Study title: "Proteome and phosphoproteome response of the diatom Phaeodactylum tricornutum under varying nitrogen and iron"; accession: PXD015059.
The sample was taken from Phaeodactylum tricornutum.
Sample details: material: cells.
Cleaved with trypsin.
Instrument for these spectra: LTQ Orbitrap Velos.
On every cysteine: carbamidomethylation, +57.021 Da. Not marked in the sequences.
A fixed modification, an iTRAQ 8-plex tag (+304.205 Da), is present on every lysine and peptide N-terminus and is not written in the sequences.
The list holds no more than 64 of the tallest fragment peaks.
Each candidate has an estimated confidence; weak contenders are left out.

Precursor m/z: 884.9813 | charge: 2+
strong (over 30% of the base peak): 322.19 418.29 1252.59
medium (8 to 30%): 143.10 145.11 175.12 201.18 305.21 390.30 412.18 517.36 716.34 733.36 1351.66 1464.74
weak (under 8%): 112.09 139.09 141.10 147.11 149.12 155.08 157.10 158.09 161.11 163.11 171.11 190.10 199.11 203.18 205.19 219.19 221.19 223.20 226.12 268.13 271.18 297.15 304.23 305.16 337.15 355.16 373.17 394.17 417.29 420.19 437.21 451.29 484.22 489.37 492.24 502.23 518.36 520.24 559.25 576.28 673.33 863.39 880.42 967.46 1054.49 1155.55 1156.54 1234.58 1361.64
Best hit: IVPTSSFPGAADFR
Estimated probability: 99%
Alternative assignments: none close
Elemental formula: C74[13C]7H125N20[15N]O23
Monoisotopic mass: 1767.9462 Da
Precursor error: +1.0 ppm
Bonds covered: 10 of 13
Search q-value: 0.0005
Peaks accounted for:
112.09  imm(R-NH3)
155.08  internal PG
158.09  y1-NH3
171.11  internal PT-CO
175.12  y1
199.11  internal PT
226.12  internal PGA
297.15  internal PGAA
305.16  y2-NH3
322.19  y2
373.17  internal PTSS
390.30  a1
412.18  internal PGAAD
418.29  b1
420.19  y3-NH3
437.21  y3
489.37  a2
517.36  b2
520.24  internal PTSSF
559.25  internal PGAADF
716.34  y7-NH3
733.36  y7
880.42  y8
967.46  y9
1054.49  y10
1155.55  y11
1234.58  y12-H2O
1252.59  y12
1351.66  y13